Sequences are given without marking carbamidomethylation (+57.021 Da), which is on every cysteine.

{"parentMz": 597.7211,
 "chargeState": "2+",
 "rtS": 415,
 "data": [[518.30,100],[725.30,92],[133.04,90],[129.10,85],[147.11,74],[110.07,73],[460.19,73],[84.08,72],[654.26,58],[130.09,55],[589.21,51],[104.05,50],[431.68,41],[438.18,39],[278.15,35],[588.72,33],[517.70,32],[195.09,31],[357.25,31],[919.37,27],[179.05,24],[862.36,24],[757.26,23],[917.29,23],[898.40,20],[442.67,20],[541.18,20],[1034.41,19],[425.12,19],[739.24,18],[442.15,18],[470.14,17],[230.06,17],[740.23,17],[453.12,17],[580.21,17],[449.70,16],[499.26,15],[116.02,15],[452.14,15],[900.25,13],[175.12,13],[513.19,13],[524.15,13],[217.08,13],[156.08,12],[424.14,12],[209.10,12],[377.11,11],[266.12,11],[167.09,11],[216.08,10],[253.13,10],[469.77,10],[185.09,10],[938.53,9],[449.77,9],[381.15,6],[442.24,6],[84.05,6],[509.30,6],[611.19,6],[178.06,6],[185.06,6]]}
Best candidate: CN[+0.9840]GHASECMK (99%)
Modified residues: deamidation on N2; Formula: C44H71N15O18S3; Precursor mass error: +1.1 ppm; Share of listed intensity explained: 76%; Species: Homo sapiens; Precursor neutral mass: 1193.428 Da; Stretches of unproven order: S6-E7
Assignments:
- 84.05: immonium E-H2O
- 84.08: immonium K-NH3
- 104.05: immonium M
- 110.07: immonium H
- 129.10: y1-H2O
- 130.09: y1-NH3
- 133.04: a1
- 147.11: y1
- 167.09: internal-GH-CO
- 195.09: internal-GH
- 209.10: internal-HA
- 217.08: internal-SE
- 266.12: internal-GHA
- 278.15: y2
- 377.11: internal-SEC
- 381.15: internal-N[+0.9840]GHA
- 431.68: y7(2+)
- 438.18: y3
- 442.15: a4
- 452.14: b4-H2O
- 453.12: b4-NH3
- 460.19: y8(2+)
- 470.14: b4
- 513.19: a5
- 517.70: y9(2+)
- 524.15: b5-NH3
- 541.18: b5
- 588.72: prec-H2O(2+)
- 589.21: prec-NH3(2+)
- 611.19: b6-NH3
- 654.26: y5
- 725.30: y6
- 739.24: b7-H2O
- 740.23: b7-NH3
- 757.26: b7
- 862.36: y7
- 900.25: b8-NH3
- 917.29: b8
- 919.37: y8
- 1034.41: y9

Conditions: Sample organism: Homo sapiens. Sample details: material: omental adipose tissue; method: label-free, Q Exactive. Proteolysis: trypsin. Fragmented by HCD.